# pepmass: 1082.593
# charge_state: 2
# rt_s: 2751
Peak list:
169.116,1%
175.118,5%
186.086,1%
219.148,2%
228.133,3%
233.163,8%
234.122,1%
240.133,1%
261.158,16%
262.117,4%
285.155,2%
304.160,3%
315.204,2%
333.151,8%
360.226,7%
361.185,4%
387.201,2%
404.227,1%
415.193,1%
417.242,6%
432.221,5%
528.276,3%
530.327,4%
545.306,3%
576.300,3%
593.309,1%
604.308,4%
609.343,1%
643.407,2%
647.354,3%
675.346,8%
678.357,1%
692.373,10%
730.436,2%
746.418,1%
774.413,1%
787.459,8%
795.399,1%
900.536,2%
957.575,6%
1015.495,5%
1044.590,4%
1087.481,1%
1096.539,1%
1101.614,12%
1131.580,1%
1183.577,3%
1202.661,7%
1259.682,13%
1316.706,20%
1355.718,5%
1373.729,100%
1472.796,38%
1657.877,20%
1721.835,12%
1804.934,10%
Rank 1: FLVFNAVGGGTGSGLGSLLLER
Certainty: 99%
Lower-ranked matches: none in contention
Modifications: none; Elemental formula: C98H158N26O29; Theoretical neutral mass: 2163.1688 Da; Peptide ends: one end was not made by the enzyme
Explained peaks: 175.12 y1, 186.09 internal NA, 228.13 internal AVG, 233.16 a2, 234.12 internal FN-CO, 261.16 b2, 262.12 internal FN, 285.16 internal NAV, 304.16 y2, 333.15 internal FNA, 360.23 b3, 361.19 internal VFN, 417.24 y3, 432.22 internal VFNA, 530.33 y4, 604.31 b5-NH3, 643.41 y5, 675.35 b6-NH3, 678.36 y15-H2O++, 692.37 b6, 730.44 y6, 774.41 b7-NH3, 787.46 y7, 900.54 y8, 957.58 y9, 1044.59 y10, 1101.61 y11, 1202.66 y12, 1259.68 y13, 1316.71 y14, 1355.72 y15-H2O, 1373.73 y15, 1472.80 y16, 1657.88 y18, 1804.93 y19

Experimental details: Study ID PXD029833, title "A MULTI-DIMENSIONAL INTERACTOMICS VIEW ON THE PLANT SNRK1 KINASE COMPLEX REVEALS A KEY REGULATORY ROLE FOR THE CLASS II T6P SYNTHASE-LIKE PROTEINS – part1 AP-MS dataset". Organism(s): Arabidopsis thaliana. The study maps the protein interaction landscape of the plant SnRK1 kinase complex in Arabidopsis. This part holds affinity purification–mass spectrometry runs of GSrhino-tagged SnRK1 subunits and interactors, expressed in cell cultures or seedlings, with some experiments using DSP cross-linking or digitonin. Protease used: trypsin.